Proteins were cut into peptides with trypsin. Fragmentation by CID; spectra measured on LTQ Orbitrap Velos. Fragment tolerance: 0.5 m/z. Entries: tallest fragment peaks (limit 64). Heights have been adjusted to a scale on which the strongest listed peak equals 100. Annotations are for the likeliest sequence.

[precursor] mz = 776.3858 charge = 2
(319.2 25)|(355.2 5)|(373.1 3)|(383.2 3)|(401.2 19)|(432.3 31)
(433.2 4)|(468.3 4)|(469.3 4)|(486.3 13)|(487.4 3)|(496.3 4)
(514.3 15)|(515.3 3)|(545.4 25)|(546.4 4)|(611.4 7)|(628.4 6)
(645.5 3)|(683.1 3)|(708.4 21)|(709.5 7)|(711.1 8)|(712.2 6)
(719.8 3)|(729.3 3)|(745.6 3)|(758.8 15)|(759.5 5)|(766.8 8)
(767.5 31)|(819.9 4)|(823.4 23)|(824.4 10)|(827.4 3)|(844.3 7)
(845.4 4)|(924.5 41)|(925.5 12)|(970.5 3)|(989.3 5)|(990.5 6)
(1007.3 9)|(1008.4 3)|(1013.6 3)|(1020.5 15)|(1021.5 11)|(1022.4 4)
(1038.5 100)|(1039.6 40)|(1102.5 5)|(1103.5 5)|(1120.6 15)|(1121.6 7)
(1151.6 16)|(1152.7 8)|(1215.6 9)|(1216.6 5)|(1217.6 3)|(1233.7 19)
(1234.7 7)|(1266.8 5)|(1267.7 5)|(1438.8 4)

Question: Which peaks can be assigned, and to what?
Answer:
319.2	y3
373.1	a4
383.2	b4-H2O
401.2	b4
432.3	y4
433.2	y4 M+1
486.3	a5
496.3	b5-H2O
514.3	b5
515.3	b5 M+1
545.4	y5
546.4	y5 M+1
611.4	b6-NH3
628.4	b6
708.4	y6
709.5	y6 M+1
729.3	b7
767.5	parent-H2O++
823.4	y7
824.4	y7 M+1
827.4	b8-NH3
844.3	b8
845.4	b8 M+1
924.5	y8
925.5	y8 M+1
990.5	b9-NH3
1007.3	b9
1008.4	b9 M+1
1020.5	y9-H2O
1038.5	y9
1039.6	y9 M+1
1102.5	b10-H2O
1103.5	b10-NH3
1120.6	b10
1121.6	b10 M+1
1151.6	y10
1152.7	y10 M+1
1215.6	b11-H2O
1233.7	b11
1234.7	b11 M+1
1266.8	y11
1267.7	y11 M+1
1438.8	y13

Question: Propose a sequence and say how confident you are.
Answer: IGDDINTDYIISGR
Probability correct: 99%